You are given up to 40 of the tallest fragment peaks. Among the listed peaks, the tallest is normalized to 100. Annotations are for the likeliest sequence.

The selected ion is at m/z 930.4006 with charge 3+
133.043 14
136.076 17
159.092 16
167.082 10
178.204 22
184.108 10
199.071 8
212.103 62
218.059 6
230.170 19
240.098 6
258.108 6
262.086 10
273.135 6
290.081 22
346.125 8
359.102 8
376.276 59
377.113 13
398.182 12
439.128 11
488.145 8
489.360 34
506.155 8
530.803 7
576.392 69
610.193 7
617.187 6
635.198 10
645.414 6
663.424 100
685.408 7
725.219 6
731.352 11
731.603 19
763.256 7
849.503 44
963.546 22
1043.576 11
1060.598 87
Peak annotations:
133.043 a1
136.076 Y immonium
159.092 W immonium
184.108 internal PN-CO
212.103 internal PN
218.059 internal GC(cam)
230.170 tag ion
240.098 internal EQ-H2O
258.108 internal EQ
262.086 a2
290.081 b2
346.125 internal ESE
359.102 b3-H2O
376.276 y1
377.113 b3
398.182 internal PNW
439.128 internal C(cam)YD
488.145 b4-H2O
489.360 y2
506.155 b4
530.803 y7(2+)
576.392 y3
617.187 b5-H2O
635.198 b5
645.414 y4-H2O
663.424 y4
763.256 b6
849.503 y5
963.546 y6
1043.576 y7-NH3
1060.598 y7
Suggested sequence: C(cam)ESEEQEDGGGC(cam)YDIPNWSSLK(tmt)
Certainty: 99%
Elemental formula: C113[13C]4H174N29[15N]O45S2 | Explained intensity: 88% | Backbone bonds with an ion: 12 of 21 | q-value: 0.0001 | Source protein: Glycogen debranching enzyme (Agl, F8VPN4) | Position in protein: 911-932 | Protein's organism: Mus musculus | Precursor neutral mass: 2788.180 Da | Stretches of unproven order: C1-E2, E7-I15

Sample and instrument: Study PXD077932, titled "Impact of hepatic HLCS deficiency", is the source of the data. Taxonomy: Mus musculus. Experimental condition: run type: fraction series; material: liver; genotype: Hlcs floxed; time: 24 h fasted; tmt mix: eGFP-injected control and iCre-injected Hlcs liver knockout; fraction: 18. The digesting enzyme was trypsin. Instrument: Orbitrap Fusion Lumos (fragmentation by HCD).